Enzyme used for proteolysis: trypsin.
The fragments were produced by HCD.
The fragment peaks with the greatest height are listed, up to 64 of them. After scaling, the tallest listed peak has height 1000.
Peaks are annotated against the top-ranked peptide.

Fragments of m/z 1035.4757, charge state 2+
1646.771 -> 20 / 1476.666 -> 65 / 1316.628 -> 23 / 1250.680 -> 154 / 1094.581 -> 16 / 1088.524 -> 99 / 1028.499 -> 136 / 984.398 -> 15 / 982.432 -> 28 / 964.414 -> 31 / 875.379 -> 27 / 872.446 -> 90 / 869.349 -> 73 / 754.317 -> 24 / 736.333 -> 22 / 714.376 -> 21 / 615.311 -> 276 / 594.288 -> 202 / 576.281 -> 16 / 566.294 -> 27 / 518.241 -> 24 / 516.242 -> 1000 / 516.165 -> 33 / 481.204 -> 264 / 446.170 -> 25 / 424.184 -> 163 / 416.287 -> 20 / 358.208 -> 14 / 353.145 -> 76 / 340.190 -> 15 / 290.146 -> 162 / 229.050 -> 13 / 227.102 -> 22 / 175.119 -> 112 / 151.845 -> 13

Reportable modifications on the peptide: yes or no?
Yes, modified as follows: cyclisation to pyroglutamate on the N-terminus and carbamidomethylation on C8.

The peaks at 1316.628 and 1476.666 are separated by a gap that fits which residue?
The residue mass of cysteine (C) with carbamidomethylation is 160.031, which matches the gap of 160.038.

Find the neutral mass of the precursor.
(m/z − 1.00728) × 2 = 2068.937 Da.

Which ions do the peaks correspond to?
175.12 y1 +R, 290.15 y2 +D, 516.24 y4 +PE, 615.31 y5 +V, 714.38 y6 +V, 872.45 y8 +GT, 1088.52 y10 +SE, 1316.63 y12 +DI, 1476.67 y13 +C[Carbamidomethyl], 1646.77 y15 +GL, 353.15 b4, 424.18 b5 +A, 481.20 b6 +G, 594.29 b7 +L, 754.32 b8 +C[Carbamidomethyl], 869.35 b9 +D, 982.43 b10 +I, 576.28 b7-H2O, 964.41 b10-H2O, 566.29 a7, 227.10 internal-PE, 446.17 internal-GLC[Carbamidomethyl]D

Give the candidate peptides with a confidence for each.
[Gln->pyro-Glu]-QPSGAGLC[Carbamidomethyl]DISEGTVVPEDR (near certain, 99%)

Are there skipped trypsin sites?
No, none.

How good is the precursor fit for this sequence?
We calculate m/z 1035.4759, so the error is -0.1 ppm.

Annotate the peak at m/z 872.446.
The peak at m/z 872.446 is the ion y8, which here means the last 8 residues (GTVVPEDR), charge 1+.

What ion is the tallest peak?
The peak at m/z 516.242 is y4: the last 4 residues (PEDR), charge 1+.